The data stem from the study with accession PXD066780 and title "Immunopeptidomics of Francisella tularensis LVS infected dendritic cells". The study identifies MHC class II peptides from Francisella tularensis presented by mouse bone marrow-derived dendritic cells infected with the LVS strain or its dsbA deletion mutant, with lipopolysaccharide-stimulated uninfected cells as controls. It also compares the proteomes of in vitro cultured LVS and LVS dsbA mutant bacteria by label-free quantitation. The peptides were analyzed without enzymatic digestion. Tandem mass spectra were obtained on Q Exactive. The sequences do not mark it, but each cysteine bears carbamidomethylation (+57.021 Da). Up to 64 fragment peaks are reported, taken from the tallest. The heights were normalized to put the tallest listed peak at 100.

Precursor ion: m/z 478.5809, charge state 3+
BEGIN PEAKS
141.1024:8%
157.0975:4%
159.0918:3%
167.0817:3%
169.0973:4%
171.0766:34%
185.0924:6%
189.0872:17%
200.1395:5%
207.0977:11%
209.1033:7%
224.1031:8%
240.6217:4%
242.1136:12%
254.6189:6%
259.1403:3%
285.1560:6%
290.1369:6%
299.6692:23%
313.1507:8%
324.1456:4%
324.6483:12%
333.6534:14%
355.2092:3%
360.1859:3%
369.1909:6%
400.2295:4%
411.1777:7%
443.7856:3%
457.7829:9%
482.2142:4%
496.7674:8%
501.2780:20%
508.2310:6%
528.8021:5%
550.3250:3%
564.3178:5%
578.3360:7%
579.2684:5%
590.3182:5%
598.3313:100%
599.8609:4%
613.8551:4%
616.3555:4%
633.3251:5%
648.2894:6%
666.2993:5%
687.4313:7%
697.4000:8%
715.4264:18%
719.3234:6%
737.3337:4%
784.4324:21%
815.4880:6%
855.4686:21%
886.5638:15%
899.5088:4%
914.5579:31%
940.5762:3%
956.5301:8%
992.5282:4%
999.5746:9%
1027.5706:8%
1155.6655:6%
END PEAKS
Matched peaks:
- 400.2295: y4
- 501.2780: y5
- 598.3313: y6
- 299.6692: y6^2
- 697.4000: y7
- 784.4324: y8
- 855.4686: y9
- 992.5282: y10
- 496.7674: y10^2
- 633.3251: y12^2
- 169.0973: b2
- 579.2684: b5
- 290.1369: b5^2
- 737.3337: b7
- 719.3234: b7-18
- 141.1024: a2
- 157.0975: PS-28 internal
- 167.0817: PS-18 internal
- 185.0924: PS internal
- 209.1033: HA internal
- 324.1456: WH internal
- 355.2092: PTR internal
- 411.1777: SWH internal
- 482.2142: SWHA internal
- 508.2310: PSWH internal
- 666.2993: PSWHAS internal
- 159.0918: W immonium
Putative peptide: APSWHASVPTRAGP
How sure: 0.99
Other contenders: none found
Modifications: none; Monoisotopic mass: 1432.7211 Da; Matched intensity: 48%; Bonds covered: 8 of 13; Protein: Disintegrin and metalloproteinase domain-containing protein 15 (Adam15, O88839); Protein's organism: Mus musculus; Residues whose order the peaks leave open: A1-P2, S3-W4, R11-P14